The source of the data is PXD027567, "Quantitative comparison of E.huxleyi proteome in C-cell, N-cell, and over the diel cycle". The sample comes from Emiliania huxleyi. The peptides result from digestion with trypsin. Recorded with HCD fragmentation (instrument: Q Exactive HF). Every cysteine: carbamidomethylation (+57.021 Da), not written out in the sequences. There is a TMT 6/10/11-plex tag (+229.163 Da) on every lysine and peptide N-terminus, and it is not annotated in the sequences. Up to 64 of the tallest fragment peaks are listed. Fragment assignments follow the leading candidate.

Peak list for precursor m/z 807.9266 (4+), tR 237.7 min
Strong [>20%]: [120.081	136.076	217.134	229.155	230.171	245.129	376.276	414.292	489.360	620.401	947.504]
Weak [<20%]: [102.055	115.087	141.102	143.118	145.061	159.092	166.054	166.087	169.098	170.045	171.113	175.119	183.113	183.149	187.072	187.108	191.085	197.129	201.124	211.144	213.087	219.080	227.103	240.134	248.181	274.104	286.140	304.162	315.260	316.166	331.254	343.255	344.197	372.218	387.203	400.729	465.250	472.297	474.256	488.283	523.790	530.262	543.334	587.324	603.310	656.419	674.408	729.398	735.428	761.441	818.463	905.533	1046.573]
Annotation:
- y1 +K, 376.276
- y2 +L, 489.360
- y3 +M, 620.401
- y4 +D, 735.428
- y6 +VA, 905.533
- b1 +I, 343.255
- b2 +A, 414.292
- b4 +PY, 674.408
- b5 +S, 761.441
- b6 +G, 818.463
- b7 +E, 947.504
- b8 +V, 1046.573
- a1, 315.260
- AP-28 internal, 141.102
- VA-28 internal, 143.118
- SG internal, 145.061
- AP internal, 169.098
- VA internal, 171.113
- LP-28 internal, 183.149
- GE internal, 187.072
- M(ox)A-28 internal, 191.085
- LP internal, 211.144
- PF-28 internal, 217.134
- M(ox)A internal, 219.080
- PF internal, 245.129
- SGE internal, 274.104
- GEV internal, 286.140
- APF internal, 316.166
- PFV internal, 344.197
- APFA internal, 387.203
- PFVAD internal, 530.262
- immonium E, 102.055
- immonium F, 120.081
- immonium Y, 136.076
- tag ion, 230.171
Best match: IAPYSGEVM(ox)APFAASDNLPFVADMLK
Conf.: 90%
Mods: oxidation on M9 | Calculated mass: 3227.6652 Da | Cleavages seen: 12 of 25 | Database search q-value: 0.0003 | Stretches of unproven order: P3-Y4, M9-F20, V21-A22